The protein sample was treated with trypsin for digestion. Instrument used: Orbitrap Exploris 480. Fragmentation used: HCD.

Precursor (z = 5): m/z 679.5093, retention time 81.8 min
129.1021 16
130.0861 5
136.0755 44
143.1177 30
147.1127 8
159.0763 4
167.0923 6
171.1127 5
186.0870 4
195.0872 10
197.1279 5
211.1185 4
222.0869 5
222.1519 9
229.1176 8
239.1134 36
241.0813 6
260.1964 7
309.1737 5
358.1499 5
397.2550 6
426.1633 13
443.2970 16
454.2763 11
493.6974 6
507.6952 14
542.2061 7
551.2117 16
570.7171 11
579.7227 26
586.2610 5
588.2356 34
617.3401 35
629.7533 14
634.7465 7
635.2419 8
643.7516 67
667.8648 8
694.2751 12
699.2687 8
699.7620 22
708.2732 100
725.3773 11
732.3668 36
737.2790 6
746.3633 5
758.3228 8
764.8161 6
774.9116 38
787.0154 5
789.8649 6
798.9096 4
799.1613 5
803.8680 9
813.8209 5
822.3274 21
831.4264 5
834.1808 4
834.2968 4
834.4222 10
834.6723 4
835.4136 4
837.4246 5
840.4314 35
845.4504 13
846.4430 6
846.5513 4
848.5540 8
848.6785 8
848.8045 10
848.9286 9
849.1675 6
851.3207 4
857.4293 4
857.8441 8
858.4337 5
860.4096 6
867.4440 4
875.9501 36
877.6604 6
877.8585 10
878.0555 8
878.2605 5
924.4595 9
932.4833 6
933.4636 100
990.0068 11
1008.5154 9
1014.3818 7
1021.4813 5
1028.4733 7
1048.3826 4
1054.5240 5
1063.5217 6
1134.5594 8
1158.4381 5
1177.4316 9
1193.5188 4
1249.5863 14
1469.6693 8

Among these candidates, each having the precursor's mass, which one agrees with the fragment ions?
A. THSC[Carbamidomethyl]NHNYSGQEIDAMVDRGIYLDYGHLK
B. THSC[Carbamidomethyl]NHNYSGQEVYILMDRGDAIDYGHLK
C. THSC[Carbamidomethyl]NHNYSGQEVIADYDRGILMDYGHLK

Select A (THSC[Carbamidomethyl]NHNYSGQEIDAMVDRGIYLDYGHLK). b and y ions with a match: 33 for A, 21 for B and 20 for C.

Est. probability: 0.90
Matched peaks: {"129.10": "y1-H2O", "130.09": "y1-NH3", "136.08": "imm. Y", "143.12": "GI-CO internal", "147.11": "y1", "167.09": "GH-CO internal", "171.11": "GI internal", "186.09": "GQ internal", "195.09": "GH internal", "211.12": "a2", "229.12": "ID internal", "239.11": "b2", "260.20": "y2", "309.17": "y5^2+", "358.15": "YGH internal", "397.26": "y3", "426.16": "b7^2+", "454.28": "y4", "507.70": "b8^2+", "542.21": "b9-H2O^2+", "551.21": "b9^2+", "570.72": "b10-H2O^2+", "579.72": "b10^2+", "617.34": "y5", "634.75": "b11-H2O^2+", "635.24": "b11-NH3^2+", "643.75": "b11^2+", "667.86": "y11^2+", "699.27": "b12-H2O^2+", "699.76": "b12-NH3^2+", "708.27": "b12^2+", "725.38": "y12^2+", "732.37": "y6", "737.28": "b6", "758.32": "b20^3+", "764.82": "b13^2+", "774.91": "y13^2+", "813.82": "b14-NH3^2+", "822.33": "b14^2+", "831.43": "y14-H2O^2+", "834.30": "b7-NH3", "840.43": "y14^2+", "845.45": "y7", "851.32": "b7", "857.84": "b15^2+", "867.44": "y15-NH3^2+", "875.95": "y15^2+", "924.46": "y16-H2O^2+", "933.46": "y16^2+", "990.01": "y17^2+", "1008.52": "y8", "1014.38": "b8", "1054.52": "y18^2+", "1158.44": "b10", "1193.52": "b21^2+"}